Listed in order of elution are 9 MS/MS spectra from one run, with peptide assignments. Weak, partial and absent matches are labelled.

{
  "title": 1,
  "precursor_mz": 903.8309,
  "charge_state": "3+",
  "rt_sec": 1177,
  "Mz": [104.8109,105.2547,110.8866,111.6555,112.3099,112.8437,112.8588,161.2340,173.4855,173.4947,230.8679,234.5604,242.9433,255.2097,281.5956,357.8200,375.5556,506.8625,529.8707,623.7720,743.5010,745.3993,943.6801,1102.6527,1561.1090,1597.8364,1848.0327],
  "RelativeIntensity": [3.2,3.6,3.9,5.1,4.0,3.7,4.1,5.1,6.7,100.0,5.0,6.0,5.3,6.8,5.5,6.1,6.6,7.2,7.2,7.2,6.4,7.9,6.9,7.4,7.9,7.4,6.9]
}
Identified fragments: no ion series assigned
Sequence: unassigned
Observed mass: 2708.471 Da

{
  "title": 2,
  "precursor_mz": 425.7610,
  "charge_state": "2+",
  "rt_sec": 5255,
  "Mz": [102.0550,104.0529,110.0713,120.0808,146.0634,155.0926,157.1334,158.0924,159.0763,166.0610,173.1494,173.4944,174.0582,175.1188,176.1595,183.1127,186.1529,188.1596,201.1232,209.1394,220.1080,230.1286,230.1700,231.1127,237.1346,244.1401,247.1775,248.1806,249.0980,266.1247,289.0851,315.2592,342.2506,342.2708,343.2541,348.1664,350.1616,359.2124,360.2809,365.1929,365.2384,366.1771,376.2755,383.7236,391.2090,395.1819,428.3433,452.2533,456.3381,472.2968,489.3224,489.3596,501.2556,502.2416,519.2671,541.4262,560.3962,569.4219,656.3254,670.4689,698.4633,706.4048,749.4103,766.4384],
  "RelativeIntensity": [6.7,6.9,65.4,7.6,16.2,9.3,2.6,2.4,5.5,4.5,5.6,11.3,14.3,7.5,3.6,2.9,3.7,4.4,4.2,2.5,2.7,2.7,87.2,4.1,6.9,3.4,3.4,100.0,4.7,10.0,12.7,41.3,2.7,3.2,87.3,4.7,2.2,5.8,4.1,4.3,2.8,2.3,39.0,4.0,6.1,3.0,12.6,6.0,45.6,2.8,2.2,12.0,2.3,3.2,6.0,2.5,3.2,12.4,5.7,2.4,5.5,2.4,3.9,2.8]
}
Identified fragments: no ion series assigned
Sequence: unassigned
Observed mass: 849.507 Da

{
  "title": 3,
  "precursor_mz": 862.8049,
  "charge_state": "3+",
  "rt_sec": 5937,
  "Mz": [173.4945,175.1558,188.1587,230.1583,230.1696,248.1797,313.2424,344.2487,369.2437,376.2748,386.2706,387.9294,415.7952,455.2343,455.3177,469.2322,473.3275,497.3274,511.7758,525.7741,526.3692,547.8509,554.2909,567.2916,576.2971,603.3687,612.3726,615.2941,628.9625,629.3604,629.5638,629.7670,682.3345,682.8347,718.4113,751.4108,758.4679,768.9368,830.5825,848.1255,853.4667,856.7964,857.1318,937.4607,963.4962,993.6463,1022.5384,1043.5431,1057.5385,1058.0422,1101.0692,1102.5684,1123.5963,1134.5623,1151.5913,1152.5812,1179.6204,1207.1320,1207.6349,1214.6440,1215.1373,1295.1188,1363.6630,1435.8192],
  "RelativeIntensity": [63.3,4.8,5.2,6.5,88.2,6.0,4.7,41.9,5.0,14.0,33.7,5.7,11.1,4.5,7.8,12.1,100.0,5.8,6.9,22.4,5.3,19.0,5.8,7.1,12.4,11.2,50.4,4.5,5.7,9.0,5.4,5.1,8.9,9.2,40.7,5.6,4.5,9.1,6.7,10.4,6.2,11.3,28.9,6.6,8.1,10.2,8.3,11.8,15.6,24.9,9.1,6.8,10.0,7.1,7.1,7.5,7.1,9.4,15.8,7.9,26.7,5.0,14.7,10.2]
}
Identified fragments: no ion series assigned
Sequence: no confident match
Observed mass: 2585.393 Da

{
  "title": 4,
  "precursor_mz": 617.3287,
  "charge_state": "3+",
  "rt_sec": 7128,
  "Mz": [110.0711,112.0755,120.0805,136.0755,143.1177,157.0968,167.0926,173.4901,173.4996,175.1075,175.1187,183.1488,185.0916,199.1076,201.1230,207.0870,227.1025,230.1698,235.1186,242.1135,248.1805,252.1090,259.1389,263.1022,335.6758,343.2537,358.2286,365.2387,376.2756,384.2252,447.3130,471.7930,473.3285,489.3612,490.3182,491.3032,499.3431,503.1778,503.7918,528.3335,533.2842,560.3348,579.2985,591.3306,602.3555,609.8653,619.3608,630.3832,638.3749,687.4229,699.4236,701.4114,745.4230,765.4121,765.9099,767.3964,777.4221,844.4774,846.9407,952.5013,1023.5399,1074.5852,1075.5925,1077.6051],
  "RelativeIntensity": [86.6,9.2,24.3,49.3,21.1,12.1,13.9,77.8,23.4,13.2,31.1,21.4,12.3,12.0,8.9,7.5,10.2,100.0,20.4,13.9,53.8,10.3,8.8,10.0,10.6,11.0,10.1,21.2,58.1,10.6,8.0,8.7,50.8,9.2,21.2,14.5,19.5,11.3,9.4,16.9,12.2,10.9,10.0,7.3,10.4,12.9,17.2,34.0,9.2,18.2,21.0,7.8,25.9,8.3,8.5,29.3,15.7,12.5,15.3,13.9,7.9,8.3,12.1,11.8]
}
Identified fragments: no ion series assigned
Sequence: no reliable match
Observed mass: 1848.964 Da

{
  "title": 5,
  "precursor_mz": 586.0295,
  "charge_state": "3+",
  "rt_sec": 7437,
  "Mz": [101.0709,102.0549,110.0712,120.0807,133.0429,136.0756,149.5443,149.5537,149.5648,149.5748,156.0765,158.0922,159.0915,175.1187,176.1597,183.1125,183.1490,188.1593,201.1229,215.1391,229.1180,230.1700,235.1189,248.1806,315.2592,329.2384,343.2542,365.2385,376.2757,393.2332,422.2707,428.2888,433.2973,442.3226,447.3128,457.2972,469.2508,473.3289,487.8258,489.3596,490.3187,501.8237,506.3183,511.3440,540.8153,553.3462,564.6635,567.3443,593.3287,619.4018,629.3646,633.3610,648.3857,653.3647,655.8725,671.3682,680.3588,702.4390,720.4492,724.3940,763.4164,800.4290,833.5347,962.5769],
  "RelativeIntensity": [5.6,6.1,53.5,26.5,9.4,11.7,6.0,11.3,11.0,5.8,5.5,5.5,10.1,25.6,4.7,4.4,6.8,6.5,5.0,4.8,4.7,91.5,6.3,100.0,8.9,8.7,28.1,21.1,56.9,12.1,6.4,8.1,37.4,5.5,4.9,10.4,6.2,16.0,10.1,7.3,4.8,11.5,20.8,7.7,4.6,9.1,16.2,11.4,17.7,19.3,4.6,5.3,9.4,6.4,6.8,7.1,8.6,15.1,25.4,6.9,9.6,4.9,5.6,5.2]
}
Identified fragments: no ion series assigned
Sequence: no peptide assigned
Observed mass: 1755.067 Da
Part of the spectrum fits: (tmt)-YILTLENSC(cam)GK(tmt), charge 3, m/z 586.00; its peaks: 376.2757 y1 | 433.2973 y2 | 506.3183 b2 | 593.3287 y3 | 619.4018 b3 | 680.3588 y4 | 720.4492 b4 | 833.5347 b5 | 962.5769 b6

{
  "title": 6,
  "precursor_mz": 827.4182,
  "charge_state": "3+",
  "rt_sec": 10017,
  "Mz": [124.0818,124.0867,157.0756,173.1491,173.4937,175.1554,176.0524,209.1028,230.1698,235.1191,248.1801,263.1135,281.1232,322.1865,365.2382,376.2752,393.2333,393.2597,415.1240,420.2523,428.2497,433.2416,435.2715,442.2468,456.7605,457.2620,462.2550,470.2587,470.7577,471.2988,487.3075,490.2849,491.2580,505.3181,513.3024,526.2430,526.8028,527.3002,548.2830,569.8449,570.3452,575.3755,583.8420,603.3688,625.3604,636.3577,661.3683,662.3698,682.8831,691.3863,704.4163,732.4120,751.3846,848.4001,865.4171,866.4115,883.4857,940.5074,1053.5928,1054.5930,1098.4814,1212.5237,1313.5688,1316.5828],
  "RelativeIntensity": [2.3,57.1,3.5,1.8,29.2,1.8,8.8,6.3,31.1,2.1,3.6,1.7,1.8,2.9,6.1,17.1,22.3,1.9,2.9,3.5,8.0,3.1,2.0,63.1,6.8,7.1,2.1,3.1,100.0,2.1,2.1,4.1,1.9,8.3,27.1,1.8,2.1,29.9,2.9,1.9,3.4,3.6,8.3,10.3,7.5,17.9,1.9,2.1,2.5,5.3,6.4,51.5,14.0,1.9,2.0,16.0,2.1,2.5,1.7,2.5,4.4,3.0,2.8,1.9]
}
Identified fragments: no ion series assigned
Sequence: not identified
Observed mass: 2479.233 Da

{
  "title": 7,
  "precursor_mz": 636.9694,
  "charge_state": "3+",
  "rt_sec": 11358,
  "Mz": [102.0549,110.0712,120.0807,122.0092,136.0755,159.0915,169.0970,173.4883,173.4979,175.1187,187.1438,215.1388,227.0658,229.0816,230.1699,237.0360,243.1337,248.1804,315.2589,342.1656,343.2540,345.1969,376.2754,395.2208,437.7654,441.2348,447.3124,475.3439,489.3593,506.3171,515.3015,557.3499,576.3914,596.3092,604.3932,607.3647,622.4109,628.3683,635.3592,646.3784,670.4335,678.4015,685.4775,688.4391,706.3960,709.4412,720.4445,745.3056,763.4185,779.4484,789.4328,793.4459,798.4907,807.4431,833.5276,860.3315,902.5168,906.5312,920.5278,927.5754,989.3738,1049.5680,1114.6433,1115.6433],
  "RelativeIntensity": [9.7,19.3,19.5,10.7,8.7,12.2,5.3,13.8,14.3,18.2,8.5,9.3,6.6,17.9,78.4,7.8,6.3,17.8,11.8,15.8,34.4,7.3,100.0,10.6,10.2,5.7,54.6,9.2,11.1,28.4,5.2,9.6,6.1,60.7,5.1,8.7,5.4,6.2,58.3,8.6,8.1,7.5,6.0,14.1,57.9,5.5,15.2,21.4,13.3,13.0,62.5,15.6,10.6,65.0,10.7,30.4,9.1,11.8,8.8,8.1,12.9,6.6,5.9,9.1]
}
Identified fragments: no ion series assigned
Sequence: no peptide assigned
Observed mass: 1907.886 Da

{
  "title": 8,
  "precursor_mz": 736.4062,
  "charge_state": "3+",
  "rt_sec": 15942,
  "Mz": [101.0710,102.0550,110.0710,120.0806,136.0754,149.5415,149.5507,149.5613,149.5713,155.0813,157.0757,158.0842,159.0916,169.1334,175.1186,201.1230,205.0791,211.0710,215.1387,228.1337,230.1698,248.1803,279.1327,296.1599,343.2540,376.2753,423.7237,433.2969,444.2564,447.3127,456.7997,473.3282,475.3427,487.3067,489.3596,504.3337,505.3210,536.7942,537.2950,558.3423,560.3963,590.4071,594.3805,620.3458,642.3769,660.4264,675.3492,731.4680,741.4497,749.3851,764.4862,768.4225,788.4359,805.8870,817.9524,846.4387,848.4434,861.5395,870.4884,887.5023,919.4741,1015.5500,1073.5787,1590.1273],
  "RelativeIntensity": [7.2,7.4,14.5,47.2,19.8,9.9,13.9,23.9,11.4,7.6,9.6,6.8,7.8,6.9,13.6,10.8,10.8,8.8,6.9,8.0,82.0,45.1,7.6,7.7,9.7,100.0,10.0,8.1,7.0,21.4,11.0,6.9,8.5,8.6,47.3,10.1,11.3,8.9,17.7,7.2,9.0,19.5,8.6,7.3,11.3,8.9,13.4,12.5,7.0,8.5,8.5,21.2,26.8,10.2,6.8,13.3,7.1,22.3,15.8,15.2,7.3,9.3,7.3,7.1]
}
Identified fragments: no ion series assigned
Sequence: no peptide assigned
Observed mass: 2206.197 Da

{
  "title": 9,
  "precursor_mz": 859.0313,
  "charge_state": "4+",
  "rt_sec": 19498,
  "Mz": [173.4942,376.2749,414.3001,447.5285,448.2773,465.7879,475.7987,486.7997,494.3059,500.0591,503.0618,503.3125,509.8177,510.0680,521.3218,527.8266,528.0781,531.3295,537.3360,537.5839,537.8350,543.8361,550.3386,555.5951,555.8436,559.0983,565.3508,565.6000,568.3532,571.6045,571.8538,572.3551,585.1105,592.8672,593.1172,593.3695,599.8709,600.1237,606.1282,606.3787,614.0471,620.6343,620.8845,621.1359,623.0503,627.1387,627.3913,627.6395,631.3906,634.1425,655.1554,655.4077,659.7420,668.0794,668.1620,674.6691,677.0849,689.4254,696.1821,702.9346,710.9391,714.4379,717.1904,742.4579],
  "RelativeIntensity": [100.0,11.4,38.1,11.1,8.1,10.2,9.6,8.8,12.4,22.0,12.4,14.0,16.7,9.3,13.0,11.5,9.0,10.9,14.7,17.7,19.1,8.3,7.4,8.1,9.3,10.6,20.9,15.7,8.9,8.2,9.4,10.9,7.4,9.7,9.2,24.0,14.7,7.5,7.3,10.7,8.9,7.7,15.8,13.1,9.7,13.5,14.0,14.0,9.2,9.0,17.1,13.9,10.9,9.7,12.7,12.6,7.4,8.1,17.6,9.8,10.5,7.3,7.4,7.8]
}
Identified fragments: no ion series assigned
Sequence: none found
Observed mass: 3432.096 Da

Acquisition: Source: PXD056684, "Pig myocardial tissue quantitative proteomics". organism=Sus scrofa domesticus. Conditions of this sample: strain: Large White; material: myocardial tissue. The digestion used trypsin. Data were collected with HCD fragmentation on Orbitrap Fusion.